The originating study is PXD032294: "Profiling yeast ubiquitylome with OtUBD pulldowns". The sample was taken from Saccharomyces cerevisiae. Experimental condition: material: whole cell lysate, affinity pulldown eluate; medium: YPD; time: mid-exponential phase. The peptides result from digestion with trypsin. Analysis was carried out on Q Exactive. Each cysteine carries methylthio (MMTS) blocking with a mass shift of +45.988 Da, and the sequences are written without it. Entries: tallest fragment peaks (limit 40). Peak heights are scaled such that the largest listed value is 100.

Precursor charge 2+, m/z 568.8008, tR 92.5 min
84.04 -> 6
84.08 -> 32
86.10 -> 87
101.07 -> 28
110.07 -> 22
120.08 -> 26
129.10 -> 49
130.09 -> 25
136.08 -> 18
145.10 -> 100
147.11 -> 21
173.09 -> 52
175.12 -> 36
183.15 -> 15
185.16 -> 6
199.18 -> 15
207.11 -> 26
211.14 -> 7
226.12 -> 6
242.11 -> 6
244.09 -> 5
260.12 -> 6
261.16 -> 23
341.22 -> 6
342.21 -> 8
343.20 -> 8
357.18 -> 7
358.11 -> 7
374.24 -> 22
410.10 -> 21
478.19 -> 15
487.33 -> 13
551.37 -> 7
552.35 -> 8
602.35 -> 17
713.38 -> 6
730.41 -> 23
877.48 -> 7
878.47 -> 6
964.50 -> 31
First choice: TASFQDIINK
Est. probability: 0.99
Close rivals: -
Modified residues: none | Chemical formula: C50H81N13O17 | Species: Saccharomyces cerevisiae | Precursor neutral mass: 1135.587 Da | Residues the ladder does not order: T1-A2
Explained peaks:
* 84.04 = immonium Q-NH3
* 84.08 = immonium K-NH3
* 86.10 = immonium L/I
* 101.07 = immonium Q
* 120.08 = immonium F
* 129.10 = y1-H2O+
* 130.09 = y1-NH3+
* 145.10 = a2+
* 147.11 = y1+
* 173.09 = b2+
* 242.11 = b3-H2O+
* 244.09 = QD internal
* 260.12 = b3+
* 261.16 = y2+
* 341.22 = IIN internal
* 357.18 = QDI internal
* 374.24 = y3+
* 478.19 = SFQD internal
* 487.33 = y4+
* 602.35 = y5+
* 713.38 = y6-NH3+
* 730.41 = y6+
* 877.48 = y7+
* 964.50 = y8+